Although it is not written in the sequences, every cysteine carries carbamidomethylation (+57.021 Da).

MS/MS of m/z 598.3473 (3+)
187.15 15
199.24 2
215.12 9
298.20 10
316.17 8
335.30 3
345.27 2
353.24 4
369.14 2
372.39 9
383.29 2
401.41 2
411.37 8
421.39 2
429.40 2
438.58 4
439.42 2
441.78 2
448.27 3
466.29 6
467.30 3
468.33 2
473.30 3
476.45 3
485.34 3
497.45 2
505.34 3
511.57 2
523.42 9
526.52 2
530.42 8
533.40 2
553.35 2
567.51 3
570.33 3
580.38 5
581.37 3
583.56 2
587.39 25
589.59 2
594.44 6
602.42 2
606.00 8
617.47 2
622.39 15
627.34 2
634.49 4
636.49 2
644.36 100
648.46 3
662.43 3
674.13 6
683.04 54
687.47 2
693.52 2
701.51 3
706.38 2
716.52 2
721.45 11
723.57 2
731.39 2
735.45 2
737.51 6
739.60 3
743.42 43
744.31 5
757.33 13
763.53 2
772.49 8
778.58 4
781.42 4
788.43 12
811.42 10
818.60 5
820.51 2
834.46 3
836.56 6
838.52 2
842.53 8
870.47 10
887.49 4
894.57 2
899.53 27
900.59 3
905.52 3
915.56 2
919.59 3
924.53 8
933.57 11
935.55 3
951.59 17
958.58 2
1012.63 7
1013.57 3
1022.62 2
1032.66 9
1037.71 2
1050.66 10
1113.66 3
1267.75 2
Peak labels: 345.27 [y3 +LGR], 473.30 [y4 +Q], 530.42 [y5 +G], 587.39 [y6 +G], 644.36 [y7 +G], 743.42 [y8 +V], 372.39 [y8++], 842.53 [y9 +V], 899.53 [y10 +G], 1012.63 [y11 +L], 1113.66 [y12 +T], 606.00 [y13++ +P], 1267.75 [y14 +G], 634.49 [y14++], 683.04 [y15++ +P], 739.60 [y16++ +L], 316.17 [b3 +TIT], 429.40 [b4 +L], 894.57 [b9], 951.59 [b10 +G], 1050.66 [b11 +V], 570.33 [y6-NH3], 627.34 [y7-NH3], 298.20 [b3-H2O], 662.43 [b7-H2O], 933.57 [b10-H2O], 1032.66 [b11-H2O], 187.15 [a2], 215.12 [b2 or y2-NH3], 744.31 [y8 isotope], 900.59 [y10 isotope], 1013.57 [y11 isotope]
Peptide matches:
- TITLPGPTLGVVGGGQLGR 0.99
Error: -0.3 ppm
Bonds covered: 14 of 18
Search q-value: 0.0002
Precursor neutral mass: 1792.020 Da
Order not shown by the fragments: T1-T3, L17-R19

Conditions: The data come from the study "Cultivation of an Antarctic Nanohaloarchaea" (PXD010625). Sample conditions: run type: fraction series; organism: Candidatus Nanohaloarchaeum antarcticus with Halorubrum lacusprofundi (enrichment co-culture); material: cells (whole cell protein extract); extract: SDS-PAGE gel slice, in-gel trypsin digest; fraction: gel slice 52-95 kDa. Digestion was done with trypsin. Instrument | Orbitrap Fusion Lumos. Fragment tolerance: 0.5 m/z.